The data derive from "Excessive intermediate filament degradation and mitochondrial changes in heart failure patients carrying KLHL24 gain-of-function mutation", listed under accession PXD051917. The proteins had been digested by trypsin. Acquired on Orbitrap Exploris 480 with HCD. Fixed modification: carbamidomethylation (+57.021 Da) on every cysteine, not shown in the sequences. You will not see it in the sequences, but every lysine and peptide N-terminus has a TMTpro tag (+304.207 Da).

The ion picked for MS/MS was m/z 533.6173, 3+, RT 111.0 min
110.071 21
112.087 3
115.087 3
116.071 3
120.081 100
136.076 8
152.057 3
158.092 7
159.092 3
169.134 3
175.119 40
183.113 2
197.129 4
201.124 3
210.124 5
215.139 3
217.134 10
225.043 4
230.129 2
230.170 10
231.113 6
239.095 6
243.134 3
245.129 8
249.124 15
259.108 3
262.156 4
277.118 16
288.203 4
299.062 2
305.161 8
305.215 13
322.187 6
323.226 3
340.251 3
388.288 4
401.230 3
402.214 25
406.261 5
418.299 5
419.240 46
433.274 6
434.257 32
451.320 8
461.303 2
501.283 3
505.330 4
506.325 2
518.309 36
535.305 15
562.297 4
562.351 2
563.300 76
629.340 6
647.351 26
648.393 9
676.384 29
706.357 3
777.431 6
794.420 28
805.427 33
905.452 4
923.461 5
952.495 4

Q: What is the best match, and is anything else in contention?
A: EELEFEVPFR
ID confidence: 99%

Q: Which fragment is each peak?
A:
imm R-NH3: 112.087
imm F: 120.081
y1-NH3: 158.092
internal-VP-CO: 169.134
y1: 175.119
internal-VP: 197.129
y3++: 210.124
internal-EL-CO: 215.139
internal-PF-CO: 217.134
internal-EL: 243.134
internal-PF: 245.129
internal-EF-CO: 249.124
internal-EF-H2O: 259.108
internal-EF: 277.118
y2-NH3: 305.161
whole tag: 305.215
y2: 322.187
y3-H2O: 401.230
y3-NH3: 402.214
a1: 406.261
y3: 419.240
b1: 434.257
y4-NH3: 501.283
y4: 518.309
a2: 535.305
b2: 563.300
y5-H2O: 629.340
y5: 647.351
a3: 648.393
b3: 676.384
a4: 777.431
y6: 794.420
b4: 805.427
y7-H2O: 905.452
y7: 923.461
b5: 952.495

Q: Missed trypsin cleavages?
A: No missed sites.

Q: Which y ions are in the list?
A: y1, y2, y3, y4, y5, y6 and y7.

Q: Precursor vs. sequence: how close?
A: With a calculated m/z of 533.6177, the error comes to -0.7 ppm.